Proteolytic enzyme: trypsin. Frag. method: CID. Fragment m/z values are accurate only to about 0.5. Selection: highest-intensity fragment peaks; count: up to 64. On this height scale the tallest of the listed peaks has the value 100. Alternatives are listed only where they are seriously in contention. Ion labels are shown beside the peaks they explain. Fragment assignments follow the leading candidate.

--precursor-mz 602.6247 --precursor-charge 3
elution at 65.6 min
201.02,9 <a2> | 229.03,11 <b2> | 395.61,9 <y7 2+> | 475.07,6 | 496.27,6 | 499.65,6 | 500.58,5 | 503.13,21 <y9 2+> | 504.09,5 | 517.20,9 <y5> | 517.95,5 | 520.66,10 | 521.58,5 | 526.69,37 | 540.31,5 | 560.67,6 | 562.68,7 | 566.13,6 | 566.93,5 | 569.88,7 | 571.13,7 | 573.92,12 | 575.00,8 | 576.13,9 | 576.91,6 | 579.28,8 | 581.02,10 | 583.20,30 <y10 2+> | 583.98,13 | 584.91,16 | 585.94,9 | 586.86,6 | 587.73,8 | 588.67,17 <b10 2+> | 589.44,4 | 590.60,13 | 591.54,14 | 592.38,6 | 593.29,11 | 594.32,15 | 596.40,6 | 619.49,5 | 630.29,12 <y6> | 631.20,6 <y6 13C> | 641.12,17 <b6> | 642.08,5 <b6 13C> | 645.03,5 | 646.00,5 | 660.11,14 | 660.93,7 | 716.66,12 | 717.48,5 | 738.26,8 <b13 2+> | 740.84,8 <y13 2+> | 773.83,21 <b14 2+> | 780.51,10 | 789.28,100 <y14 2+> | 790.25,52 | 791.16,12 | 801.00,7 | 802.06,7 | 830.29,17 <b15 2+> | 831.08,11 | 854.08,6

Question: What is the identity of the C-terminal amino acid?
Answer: Lysine [K].

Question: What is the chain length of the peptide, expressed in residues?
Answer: Length: 16 residues.

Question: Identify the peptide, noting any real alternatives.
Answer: DLPPFAC[+57.0215]SQC[+57.0215]LDAAIK 0.99

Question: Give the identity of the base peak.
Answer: m/z 789.28 corresponds to y14 2+, i.e. the last 14 residues (PPFACSQCLDAAIK), charge 2+.

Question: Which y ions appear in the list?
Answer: y5, y6, y7, y9, y10, y13 and y14.

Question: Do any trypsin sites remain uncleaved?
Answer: No site was missed.

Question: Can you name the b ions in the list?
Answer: b2, b6, b10, b13, b14 and b15.